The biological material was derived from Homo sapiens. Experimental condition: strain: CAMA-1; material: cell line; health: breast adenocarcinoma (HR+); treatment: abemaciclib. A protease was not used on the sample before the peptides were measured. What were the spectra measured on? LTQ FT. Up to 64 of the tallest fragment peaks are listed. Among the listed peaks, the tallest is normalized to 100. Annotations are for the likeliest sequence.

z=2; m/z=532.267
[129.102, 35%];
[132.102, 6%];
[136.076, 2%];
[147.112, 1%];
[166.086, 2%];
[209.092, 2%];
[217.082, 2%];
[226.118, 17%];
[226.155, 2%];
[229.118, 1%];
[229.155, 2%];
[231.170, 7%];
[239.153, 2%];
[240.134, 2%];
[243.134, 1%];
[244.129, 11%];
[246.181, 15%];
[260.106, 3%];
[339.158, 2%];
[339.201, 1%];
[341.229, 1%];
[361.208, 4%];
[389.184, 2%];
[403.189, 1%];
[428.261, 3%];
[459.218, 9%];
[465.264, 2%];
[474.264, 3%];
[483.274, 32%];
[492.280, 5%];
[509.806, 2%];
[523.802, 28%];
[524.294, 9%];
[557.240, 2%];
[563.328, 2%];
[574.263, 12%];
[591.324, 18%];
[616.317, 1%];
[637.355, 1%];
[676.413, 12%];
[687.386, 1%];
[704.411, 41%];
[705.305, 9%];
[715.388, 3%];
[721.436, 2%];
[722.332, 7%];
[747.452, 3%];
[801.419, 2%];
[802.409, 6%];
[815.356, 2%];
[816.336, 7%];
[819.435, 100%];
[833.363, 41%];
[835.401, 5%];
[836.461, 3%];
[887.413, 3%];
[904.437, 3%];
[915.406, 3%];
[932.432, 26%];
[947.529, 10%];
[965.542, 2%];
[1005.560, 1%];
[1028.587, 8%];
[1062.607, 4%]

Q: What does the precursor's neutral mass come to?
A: A neutral mass of 1062.519 Da follows from (m/z − 1.00728) × 2.

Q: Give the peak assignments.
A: 132.102 -> y(1) +L, 231.170 -> y(2) +V, 389.184 -> b(3) +KEM, 574.263 -> b(5) +GQ, 705.305 -> b(6) +M, 833.363 -> b(7) +Q, 932.432 -> b(8) +V, 240.134 -> b(2)-H2O, 557.240 -> b(5)-NH3, 815.356 -> b(7)-H2O, 816.336 -> b(7)-NH3, 915.406 -> b(8)-NH3, 904.437 -> a(8)

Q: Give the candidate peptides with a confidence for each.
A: KEMGQMQVL
Confidence: 0.99
Probably co-isolated: RLASYLDKV (2+), giving 246.181 -> y(2), 341.229 -> b(3), 361.208 -> y(3), 428.261 -> b(4), 591.324 -> b(5), 637.355 -> y(5), 704.411 -> b(6), 819.435 -> b(7), 947.529 -> b(8)